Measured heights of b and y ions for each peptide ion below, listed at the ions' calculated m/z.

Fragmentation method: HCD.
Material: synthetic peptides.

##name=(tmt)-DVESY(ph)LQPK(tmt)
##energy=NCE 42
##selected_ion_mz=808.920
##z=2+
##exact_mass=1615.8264
Ion m/z,rel_int,ion
345.197,780,b1
376.276,220,y1
444.266,230,b2
473.328,1000,y2
573.308,320,b3
601.387,50,y3
660.340,210,b4
714.471,40,y4
903.370,100,b5
1016.454,70,b6
1044.533,10,y6
1144.512,50,b7
$$$$

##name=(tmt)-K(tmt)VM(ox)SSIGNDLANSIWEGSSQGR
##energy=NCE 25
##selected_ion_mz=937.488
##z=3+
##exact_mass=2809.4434
Ion m/z,rel_int,ion
175.119,80,y1
232.140,80,y2
343.752,40,b2²⁺
417.270,40,b3²⁺
447.231,120,y4
504.302,120,b5²⁺
534.263,120,y5
560.844,320,b6²⁺
589.354,80,b7²⁺
591.284,480,y6
646.376,120,b8²⁺
703.889,920,b9²⁺
720.327,320,y7
760.431,600,b10²⁺
795.950,760,b11²⁺
852.971,480,b12²⁺
896.487,560,b13²⁺
906.406,1000,y8
953.029,600,b14²⁺
1019.490,280,y9
1046.069,280,b15²⁺
1106.522,320,y10
1110.590,400,b16²⁺
1120.680,80,b6
1139.101,80,b17²⁺
1182.617,120,b18²⁺
1220.565,520,y11
1290.162,80,b20²⁺
1291.603,440,y12
1318.673,40,b21²⁺
1404.687,240,y13
1690.778,80,y16
$$$$

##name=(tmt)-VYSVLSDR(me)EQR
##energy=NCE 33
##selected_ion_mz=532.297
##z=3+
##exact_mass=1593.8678
Ion m/z,rel_int,ion
175.119,350,y1
301.672,910,y4²⁺
303.178,1000,y2
329.239,150,b1
359.186,40,y5²⁺
402.702,20,y6²⁺
432.220,100,y3
459.244,30,y7²⁺
492.302,110,b2
508.778,30,y8²⁺
552.294,60,y9²⁺
579.334,380,b3
582.335,110,b8²⁺
602.337,50,y4
633.826,260,y10²⁺
646.856,820,b9²⁺
678.402,450,b4
710.885,290,b10²⁺
791.486,70,b5
878.518,20,b6
993.545,160,b7
$$$$

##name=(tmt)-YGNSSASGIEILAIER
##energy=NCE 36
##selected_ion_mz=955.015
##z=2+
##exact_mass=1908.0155
Ion m/z,rel_int,ion
175.119,1000,y1
304.162,62,y2
393.234,458,b1
417.246,83,y3
450.255,208,b2
488.283,208,y4
564.298,333,b3
601.367,188,y5
651.330,104,b4
714.451,396,y6
738.362,250,b5
809.399,229,b6
843.493,62,y7
896.431,208,b7
953.453,521,b8
956.578,83,y8
1013.599,208,y9
1066.537,271,b9
1100.631,208,y10
1171.668,271,y11
1195.579,938,b10
1258.700,104,y12
1308.663,333,b11
1345.732,229,y13
1421.747,229,b12
1459.775,188,y14
1492.785,104,b13
1516.797,729,y15
1734.911,208,b15
$$$$

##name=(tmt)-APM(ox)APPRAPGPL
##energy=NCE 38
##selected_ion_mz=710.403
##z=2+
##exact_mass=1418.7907
Ion m/z,rel_int,ion
229.155,210,y2
286.176,70,y3
301.207,1000,b1
383.229,160,y4
398.260,30,b2
402.740,40,y8²⁺
454.266,40,y5
483.773,40,b7²⁺
519.292,20,b8²⁺
545.295,30,b3
560.303,50,y11²⁺
610.367,10,y6
616.333,70,b4
707.420,40,y7
804.473,190,y8
875.510,80,y9
1022.545,10,y10
1119.598,60,y11
$$$$

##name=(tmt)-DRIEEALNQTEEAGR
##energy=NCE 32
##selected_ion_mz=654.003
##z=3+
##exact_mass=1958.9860
Ion m/z,rel_int,ion
175.119,280,y1
232.140,110,y2
251.153,240,b2²⁺
303.178,780,y3
345.197,170,b1
372.216,420,b4²⁺
432.220,470,y4
436.737,710,b5²⁺
472.256,590,b6²⁺
528.798,870,b7²⁺
561.263,460,y5
585.819,930,b8²⁺
649.849,970,b9²⁺
662.310,1000,y6
700.373,350,b10²⁺
743.425,60,b4
764.894,510,b11²⁺
790.369,430,y7
808.405,210,y14²⁺
829.415,630,b12²⁺
864.934,220,b13²⁺
872.468,60,b5
893.444,210,b14²⁺
904.412,610,y8
943.505,150,b6
1017.496,100,y9
1056.589,120,b7
1088.533,160,y10
1170.632,80,b8
1217.576,80,y11
$$$$

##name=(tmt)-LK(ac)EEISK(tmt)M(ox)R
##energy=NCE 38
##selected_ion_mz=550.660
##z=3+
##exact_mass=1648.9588
Ion m/z,rel_int,ion
175.119,1000,y1
257.184,180,b2²⁺
321.705,200,b3²⁺
340.210,10,y3²⁺
343.254,480,b1
383.726,30,y4²⁺
386.226,130,b4²⁺
440.268,360,y5²⁺
442.768,20,b5²⁺
486.284,40,b6²⁺
504.789,150,y6²⁺
513.360,710,b2
569.310,30,y7²⁺
642.402,780,b3
654.363,80,y8²⁺
664.913,430,b7²⁺
679.412,260,y3
738.431,130,b8²⁺
766.444,20,y4
771.445,860,b4
884.529,120,b5
971.561,60,b6
$$$$

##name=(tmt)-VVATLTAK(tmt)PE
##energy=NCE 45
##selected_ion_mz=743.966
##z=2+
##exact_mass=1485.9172
Ion m/z,rel_int,ion
245.113,120,y2
329.239,1000,b1
428.307,540,b2
499.344,430,b3
600.392,380,b4
602.371,80,y3
621.913,40,b8²⁺
673.408,50,y4
713.476,150,b5
774.456,40,y5
814.524,120,b6
885.561,40,b7
$$$$

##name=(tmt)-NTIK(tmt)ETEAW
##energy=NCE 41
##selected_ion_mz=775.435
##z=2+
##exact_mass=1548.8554
Ion m/z,rel_int,ion
205.097,160,y1
276.134,50,y2
344.213,650,b1
445.261,1000,b2
458.305,170,b4²⁺
522.826,320,b5²⁺
558.345,700,b3
573.350,250,b6²⁺
637.871,480,b7²⁺
673.390,110,b8²⁺
915.603,50,b4
992.525,240,y6
$$$$

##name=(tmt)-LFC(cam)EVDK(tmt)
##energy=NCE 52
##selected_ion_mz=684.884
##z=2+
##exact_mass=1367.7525
Ion m/z,rel_int,ion
343.254,1000,b1
376.276,600,y1
490.323,300,b2
491.303,150,y2
590.371,50,y3
650.353,150,b3
719.414,20,y4
779.396,100,b4
879.444,20,y5
993.491,10,b6
$$$$

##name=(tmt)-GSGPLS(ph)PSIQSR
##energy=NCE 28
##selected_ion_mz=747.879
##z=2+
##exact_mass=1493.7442
Ion m/z,rel_int,ion
175.119,200,y1
262.151,300,y2
287.192,110,b1
374.224,90,b2
390.210,140,y3
431.245,120,b3
503.294,60,y4
528.298,20,b4
641.382,110,b5
687.378,1000,y6
1320.640,20,b11
$$$$

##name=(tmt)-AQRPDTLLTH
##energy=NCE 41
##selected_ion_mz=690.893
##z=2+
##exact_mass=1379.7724
Ion m/z,rel_int,ion
156.077,1000,y1
257.124,220,y2
301.207,90,b1
370.208,30,y3
399.227,440,b5²⁺
429.266,90,b2
449.751,140,b6²⁺
506.293,120,b7²⁺
562.835,100,b8²⁺
584.340,20,y5
585.367,90,b3
613.359,30,b9²⁺
682.420,20,b4
797.447,380,b5
898.494,90,b6
1011.578,110,b7
1124.662,60,b8
$$$$